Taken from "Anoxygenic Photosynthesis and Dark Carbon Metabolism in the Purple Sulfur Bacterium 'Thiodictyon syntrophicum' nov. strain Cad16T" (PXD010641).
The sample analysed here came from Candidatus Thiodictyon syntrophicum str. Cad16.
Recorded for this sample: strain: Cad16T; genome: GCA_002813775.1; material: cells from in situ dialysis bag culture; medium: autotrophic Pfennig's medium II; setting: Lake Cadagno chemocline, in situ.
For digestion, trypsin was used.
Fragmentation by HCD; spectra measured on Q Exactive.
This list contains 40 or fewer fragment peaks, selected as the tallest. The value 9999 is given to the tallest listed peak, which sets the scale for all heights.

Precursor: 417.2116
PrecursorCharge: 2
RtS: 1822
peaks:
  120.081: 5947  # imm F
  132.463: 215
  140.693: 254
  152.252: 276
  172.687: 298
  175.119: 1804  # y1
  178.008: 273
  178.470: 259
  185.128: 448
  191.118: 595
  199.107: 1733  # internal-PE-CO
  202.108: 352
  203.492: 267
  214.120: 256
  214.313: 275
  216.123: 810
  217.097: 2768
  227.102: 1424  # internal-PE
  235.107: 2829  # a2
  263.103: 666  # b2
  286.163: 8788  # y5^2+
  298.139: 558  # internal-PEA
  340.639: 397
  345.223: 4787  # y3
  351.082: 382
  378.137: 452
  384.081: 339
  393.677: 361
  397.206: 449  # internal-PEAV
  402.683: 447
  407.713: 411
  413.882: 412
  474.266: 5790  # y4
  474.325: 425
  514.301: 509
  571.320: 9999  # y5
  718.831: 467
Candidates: {"FDPEAVR": "very likely"}
Formula: C37H56N10O12; Precursor error: +0.9 ppm; Explained intensity: 79%; Cleavages seen: 4 of 6; Protein: Pyruvate-binding protein (THSYN_30795, A0A2K8UI93); Residues the ladder does not order: F1-D2, A5-V6